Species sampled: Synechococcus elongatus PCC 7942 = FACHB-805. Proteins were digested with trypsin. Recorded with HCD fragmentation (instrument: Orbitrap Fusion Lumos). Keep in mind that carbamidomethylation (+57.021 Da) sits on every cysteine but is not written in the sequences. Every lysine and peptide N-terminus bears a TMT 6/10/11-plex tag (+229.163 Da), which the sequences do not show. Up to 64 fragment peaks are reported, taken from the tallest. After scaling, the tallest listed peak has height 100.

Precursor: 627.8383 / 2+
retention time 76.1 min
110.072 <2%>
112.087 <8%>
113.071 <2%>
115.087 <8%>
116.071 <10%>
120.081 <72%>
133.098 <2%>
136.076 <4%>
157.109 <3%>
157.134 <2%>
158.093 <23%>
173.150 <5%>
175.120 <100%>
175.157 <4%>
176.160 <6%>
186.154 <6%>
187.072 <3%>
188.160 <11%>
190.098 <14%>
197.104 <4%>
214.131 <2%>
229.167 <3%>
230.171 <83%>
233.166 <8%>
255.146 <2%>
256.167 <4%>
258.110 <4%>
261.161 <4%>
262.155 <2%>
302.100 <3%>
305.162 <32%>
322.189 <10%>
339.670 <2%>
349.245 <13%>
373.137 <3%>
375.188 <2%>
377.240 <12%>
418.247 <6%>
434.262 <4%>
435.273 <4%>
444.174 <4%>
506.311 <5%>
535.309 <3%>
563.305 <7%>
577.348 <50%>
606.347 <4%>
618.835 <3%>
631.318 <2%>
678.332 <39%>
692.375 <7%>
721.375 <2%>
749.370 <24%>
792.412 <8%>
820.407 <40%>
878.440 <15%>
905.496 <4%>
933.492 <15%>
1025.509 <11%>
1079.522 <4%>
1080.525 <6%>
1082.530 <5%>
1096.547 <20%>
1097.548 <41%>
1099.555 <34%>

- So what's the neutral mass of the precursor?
  1253.662 Da, which is the difference m/z − 1.00728 multiplied by 2.

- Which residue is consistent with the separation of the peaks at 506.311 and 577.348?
  The interval measures 71.037 and matches alanine (A), residue mass 71.037.

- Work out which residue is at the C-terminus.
  R = arginine.

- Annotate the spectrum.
  112.087 immonium R-NH3 | 120.081 immonium F | 157.109 y1-H2O | 158.093 y1-NH3 | 175.120 y1 | 187.072 int(GE) | 230.171 whole tag | 233.166 int(LF-CO) | 256.167 int(AAL) | 258.110 int(DAA) | 261.161 int(LF) | 302.100 int(GED) | 305.162 y2-NH3 | 322.189 y2 | 349.245 a1 | 373.137 int(GEDA) | 377.240 b1 | 418.247 y3-NH3 | 434.262 b2 | 435.273 y3 | 506.311 y4 | 535.309 a3 | 563.305 b3 | 577.348 y5 | 618.835 p-H2O^2 | 678.332 b4 | 692.375 y6 | 721.375 a5 | 749.370 b5 | 792.412 a6 | 820.407 b6 | 878.440 y8 | 905.496 a7 | 933.492 b7

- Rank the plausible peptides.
  FGEDAALFR, probability 99%

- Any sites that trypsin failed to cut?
  Zero missed sites.

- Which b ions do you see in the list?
  b1, b2, b3, b4, b5, b6 and b7.